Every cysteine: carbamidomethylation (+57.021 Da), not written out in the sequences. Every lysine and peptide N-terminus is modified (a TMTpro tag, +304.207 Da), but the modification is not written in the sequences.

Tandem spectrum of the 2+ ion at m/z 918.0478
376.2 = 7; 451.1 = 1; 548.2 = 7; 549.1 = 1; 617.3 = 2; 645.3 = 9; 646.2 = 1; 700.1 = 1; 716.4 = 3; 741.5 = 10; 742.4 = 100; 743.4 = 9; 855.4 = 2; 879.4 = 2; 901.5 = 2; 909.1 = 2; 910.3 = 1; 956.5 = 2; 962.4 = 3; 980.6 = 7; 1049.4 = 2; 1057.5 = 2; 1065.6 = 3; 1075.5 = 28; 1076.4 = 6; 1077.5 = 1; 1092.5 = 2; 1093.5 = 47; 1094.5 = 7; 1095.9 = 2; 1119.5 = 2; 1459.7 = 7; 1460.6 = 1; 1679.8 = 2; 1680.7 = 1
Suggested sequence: AP[+15.9949]QVYTIPPPK [moderate]
Assignments: 376.2 b1+; 548.2 y2+; 549.1 y2+ isotope; 617.3 b3+; 645.3 y3+; 646.2 y3+ isotope; 716.4 b4+; 742.4 y4+; 743.4 y4+ isotope; 879.4 b5+; 909.1 prec-H2O++; 962.4 b6-H2O+; 980.6 b6+; 1065.6 a7+; 1075.5 b7-H2O+; 1093.5 b7+; 1094.5 b7+ isotope; 1119.5 y7+; 1459.7 y10+; 1460.6 y10+ isotope

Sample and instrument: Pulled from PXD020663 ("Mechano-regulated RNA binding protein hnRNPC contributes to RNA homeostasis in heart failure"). The origin of the sample is Homo sapiens. The proteins had been digested by trypsin. Acquisition: CID on Orbitrap Fusion Lumos. Fragment m/z values are accurate only to about 0.5.